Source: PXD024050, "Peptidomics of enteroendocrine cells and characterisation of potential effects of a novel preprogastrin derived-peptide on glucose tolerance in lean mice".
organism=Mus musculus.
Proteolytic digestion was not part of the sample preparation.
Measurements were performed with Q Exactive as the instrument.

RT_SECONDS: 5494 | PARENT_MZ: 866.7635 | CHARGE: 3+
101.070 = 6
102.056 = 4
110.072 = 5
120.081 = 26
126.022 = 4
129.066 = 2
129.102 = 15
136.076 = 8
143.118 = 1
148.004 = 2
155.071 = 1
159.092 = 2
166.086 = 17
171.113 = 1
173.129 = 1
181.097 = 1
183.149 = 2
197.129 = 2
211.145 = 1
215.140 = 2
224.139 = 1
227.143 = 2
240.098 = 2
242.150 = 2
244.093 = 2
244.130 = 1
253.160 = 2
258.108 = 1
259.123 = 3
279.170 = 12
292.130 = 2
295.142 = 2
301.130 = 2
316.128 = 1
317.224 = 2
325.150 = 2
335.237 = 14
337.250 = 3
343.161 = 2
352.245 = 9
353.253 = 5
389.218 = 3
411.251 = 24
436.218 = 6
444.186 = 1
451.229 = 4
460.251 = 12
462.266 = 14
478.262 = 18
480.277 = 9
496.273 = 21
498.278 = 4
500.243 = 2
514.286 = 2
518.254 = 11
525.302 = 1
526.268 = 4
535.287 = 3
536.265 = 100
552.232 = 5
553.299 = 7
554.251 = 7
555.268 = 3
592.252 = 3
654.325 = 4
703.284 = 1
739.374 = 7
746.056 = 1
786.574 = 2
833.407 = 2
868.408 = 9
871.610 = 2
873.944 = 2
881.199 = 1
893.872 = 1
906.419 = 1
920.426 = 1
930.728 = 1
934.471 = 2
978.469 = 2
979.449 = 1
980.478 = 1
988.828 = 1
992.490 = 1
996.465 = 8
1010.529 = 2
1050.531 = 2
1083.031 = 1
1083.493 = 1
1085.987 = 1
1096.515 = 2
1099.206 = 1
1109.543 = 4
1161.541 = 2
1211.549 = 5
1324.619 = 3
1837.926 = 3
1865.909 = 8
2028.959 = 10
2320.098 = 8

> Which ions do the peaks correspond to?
[(101.070, "imm(Q)"), (102.056, "imm(E)"), (110.072, "imm(H)"), (120.081, "imm(F)"), (136.076, "imm(Y)"), (143.118, "IG-CO internal"), (159.092, "imm(W)"), (166.086, "y1+"), (171.113, "IG internal"), (183.149, "PI-CO internal"), (211.145, "PI internal"), (240.098, "EQ-H2O internal"), (242.150, "QI internal"), (244.130, "DK internal"), (258.108, "EQ internal"), (279.170, "y2+"), (292.130, "YQ internal"), (301.130, "HY internal"), (316.128, "WE internal"), (325.150, "b3-H2O+"), (343.161, "b3+"), (389.218, "y3-H2O+"), (444.186, "WEQ internal"), (525.302, "a5+"), (535.287, "b5-H2O+"), (536.265, "b5-NH3+"), (553.299, "b5+"), (592.252, "QHYY internal"), (654.325, "PIWEQ internal"), (739.374, "b6+"), (868.408, "b7+"), (978.469, "b8-H2O+"), (979.449, "b8-NH3+"), (996.465, "b8+"), (1096.515, "b18++"), (1109.543, "b9+"), (1837.926, "a16+"), (1865.909, "b16+"), (2028.959, "b17+"), (2320.098, "b19+")]

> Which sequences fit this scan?
[Acetyl]-GDKPIWEQIGSSFIQHYYQLF
Conf.: secure
Could also be: -

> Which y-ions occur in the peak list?
y1 and y2.

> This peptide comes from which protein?
Nuclear transport factor 2 (Nutf2, P61971), residues 2 to 22 (other genes whose proteins hold it: 1).

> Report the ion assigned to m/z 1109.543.
Ion b9+ is the peak at m/z 1109.543: the first 9 residues (GDKPIWEQI), charge 1+.

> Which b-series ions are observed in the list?
b3, b5, b6, b7, b8, b9, b16, b17, b18 and b19.